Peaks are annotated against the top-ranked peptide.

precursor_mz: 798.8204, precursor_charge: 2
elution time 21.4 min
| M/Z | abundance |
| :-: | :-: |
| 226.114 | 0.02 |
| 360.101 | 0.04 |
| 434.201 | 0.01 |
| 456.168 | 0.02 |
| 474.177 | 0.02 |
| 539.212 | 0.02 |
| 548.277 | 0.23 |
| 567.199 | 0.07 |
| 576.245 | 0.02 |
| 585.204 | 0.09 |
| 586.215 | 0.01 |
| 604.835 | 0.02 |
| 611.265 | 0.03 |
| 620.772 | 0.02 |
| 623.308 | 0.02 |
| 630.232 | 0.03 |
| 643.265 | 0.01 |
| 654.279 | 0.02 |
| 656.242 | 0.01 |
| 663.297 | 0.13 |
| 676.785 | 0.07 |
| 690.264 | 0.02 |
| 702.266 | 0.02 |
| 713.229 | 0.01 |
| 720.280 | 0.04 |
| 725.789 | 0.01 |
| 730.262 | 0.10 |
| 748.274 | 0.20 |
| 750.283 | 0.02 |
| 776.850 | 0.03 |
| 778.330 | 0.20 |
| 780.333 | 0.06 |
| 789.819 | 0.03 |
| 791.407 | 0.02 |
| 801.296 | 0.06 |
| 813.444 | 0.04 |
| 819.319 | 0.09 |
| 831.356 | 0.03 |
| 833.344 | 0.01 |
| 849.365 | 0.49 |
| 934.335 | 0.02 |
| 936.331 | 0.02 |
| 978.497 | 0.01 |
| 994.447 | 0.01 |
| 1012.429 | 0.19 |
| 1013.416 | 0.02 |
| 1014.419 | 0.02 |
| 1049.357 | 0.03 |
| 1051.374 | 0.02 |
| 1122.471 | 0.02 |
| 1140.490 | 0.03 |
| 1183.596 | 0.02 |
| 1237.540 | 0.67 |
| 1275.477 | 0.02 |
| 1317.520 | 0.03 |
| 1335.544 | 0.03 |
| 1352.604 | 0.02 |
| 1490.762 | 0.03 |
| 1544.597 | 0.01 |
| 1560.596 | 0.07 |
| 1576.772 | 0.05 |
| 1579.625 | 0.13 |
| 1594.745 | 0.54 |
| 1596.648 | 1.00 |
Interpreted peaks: y4 at 548.28; y5 at 663.30; y6 at 778.33; y7 at 849.37; y8 at 1012.43; y9 at 1140.49; y10 at 1237.54; y11^2+ at 676.79; b3 at 360.10; b5 at 585.20; b6 at 748.27; b7 at 819.32; b8 at 934.34; b9 at 1049.36; y3-17 at 434.20; y7-18 at 831.36; y9-18 at 1122.47; y11-17 at 1335.54; y12-17^2+ at 725.79; b5-18 at 567.20; b6-18 at 730.26; b7-18 at 801.30; a6 at 720.28; parent-18^2+ at 789.82; int. DDPQ at 456.17; int. PQYADD at 690.26
Candidate sequences:
- EDDPQYADDPEFR (0.99)
Calculated mass: 1595.6376 Da; Intensity explained: 54%; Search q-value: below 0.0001; From protein: t-SNARE coiled-coil homology domain-containing protein (PDIGIT_LOCUS11336, A0A9W4XNA1); Location: 19-31; Protein's organism: Periconia digitata; Precursor neutral mass: 1595.626 Da

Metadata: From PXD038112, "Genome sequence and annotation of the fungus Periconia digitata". Biological source: Periconia digitata. Experimental condition: strain: Y3 (CNCM I-4278); material: mycelium. Proteolytic enzyme: trypsin. The instrument was timsTOF Pro.